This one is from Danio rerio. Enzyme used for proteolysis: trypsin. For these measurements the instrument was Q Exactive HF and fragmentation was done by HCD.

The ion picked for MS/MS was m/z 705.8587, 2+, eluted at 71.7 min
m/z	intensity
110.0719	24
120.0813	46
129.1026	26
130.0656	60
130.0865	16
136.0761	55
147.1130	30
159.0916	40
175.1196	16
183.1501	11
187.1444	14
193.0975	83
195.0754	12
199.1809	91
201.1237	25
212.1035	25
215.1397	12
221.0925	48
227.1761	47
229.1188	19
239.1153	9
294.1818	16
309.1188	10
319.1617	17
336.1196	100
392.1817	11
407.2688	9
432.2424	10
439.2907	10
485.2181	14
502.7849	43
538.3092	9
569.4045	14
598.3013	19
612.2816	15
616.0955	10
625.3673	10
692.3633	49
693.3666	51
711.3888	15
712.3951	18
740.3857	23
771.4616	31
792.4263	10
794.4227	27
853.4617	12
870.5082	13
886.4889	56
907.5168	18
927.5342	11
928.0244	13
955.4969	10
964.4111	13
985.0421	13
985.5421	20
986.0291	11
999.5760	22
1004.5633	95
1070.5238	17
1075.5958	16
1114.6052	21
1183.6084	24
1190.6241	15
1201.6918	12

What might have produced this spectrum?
{"GYDAPLC(cam)NILFK": "very high"}

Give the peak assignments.
y1 +K (147.1130), y2 +F (294.1818), y3 +L (407.2688), y6 +C(cam)NI (794.4227), y7 +L (907.5168), y8 +P (1004.5633), y8²⁺ (502.7849), y9 +A (1075.5958), y9²⁺ (538.3092), y10 +D (1190.6241), b2 +GY (221.0925), b3 +D (336.1196), y1-H2O (129.1026), y1-NH3 (130.0865), a2 (193.0975), int PLC(cam)N (485.2181), int PLC(cam)NI (598.3013), int PLC(cam)NIL (711.3888), Imm-F (120.0813), Imm-Y (136.0761)

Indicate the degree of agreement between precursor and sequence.
Calculated m/z: 705.8579; error: +1.1 ppm.

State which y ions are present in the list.
y1, y2, y3, y6, y7, y8, y9 and y10.

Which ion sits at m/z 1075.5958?
m/z 1075.5958, ion y9, the last 9 residues (APLCNILFK), charge 1+.